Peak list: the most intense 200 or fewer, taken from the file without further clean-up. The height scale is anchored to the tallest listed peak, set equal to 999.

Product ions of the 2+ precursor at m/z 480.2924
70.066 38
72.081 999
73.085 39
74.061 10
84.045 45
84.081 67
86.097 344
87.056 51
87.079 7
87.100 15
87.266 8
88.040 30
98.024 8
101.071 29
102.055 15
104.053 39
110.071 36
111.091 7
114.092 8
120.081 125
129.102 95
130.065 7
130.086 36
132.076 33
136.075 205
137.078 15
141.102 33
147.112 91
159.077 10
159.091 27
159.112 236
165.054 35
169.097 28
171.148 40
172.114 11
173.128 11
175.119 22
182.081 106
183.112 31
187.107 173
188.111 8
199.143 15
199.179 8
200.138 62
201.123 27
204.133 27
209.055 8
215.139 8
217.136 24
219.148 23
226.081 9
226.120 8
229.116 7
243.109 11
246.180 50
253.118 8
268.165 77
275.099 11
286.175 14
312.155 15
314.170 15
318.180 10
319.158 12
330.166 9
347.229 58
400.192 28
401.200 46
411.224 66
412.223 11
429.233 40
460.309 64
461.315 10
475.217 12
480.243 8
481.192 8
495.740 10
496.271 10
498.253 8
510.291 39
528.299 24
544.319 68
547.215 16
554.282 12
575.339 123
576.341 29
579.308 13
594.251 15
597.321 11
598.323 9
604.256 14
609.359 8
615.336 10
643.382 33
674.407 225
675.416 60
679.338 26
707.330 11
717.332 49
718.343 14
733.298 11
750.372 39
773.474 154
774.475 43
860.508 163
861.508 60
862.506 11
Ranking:
1) VSVVDLTVK (99%)
PTMs: none
Molecular formula: C43H78N10O14
Precursor error: +0.4 ppm
Explained intensity: 67%
Bond coverage: 8 of 8
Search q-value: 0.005
Annotation: 147.112: y1+; 246.180: y2+; 347.229: y3+; 460.309: y4+; 575.339: y5+; 674.407: y6+; 773.474: y7+; 860.508: y8+; 187.107: b2+; 286.175: b3+; 129.102: y1-H2O+; 130.086: y1-NH3+; 169.097: b2-H2O+; 268.165: b3-H2O+; 159.112: a2+; 171.148: int VV-CO; 173.128: int TV-CO; 183.112: int TV-H2O; 199.143: int VV; 201.123: int TV; 215.139: int LT; 229.116: int DL; 312.155: int DLT-H2O; 314.170: int VVD; 330.166: int DLT; 401.200: int SVVD; 429.233: int VDLT; 72.081: V immonium; 74.061: T immonium; 84.081: K-NH3 immonium; 86.097: L/I immonium; 88.040: D immonium; 73.085: V immonium isotope; 87.100: L/I immonium isotope; 188.111: b2+ isotope; 461.315: y4+ isotope; 576.341: y5+ isotope; 675.416: y6+ isotope; 774.475: y7+ isotope; 861.508: y8+ isotope; 862.506: y8+ 2nd isotope

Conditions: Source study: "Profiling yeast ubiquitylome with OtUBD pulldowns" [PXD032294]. The sample was taken from Saccharomyces cerevisiae. Sample conditions: material: whole cell lysate, affinity pulldown eluate; medium: YPD; time: mid-exponential phase. Digested with trypsin. Data acquired on Q Exactive.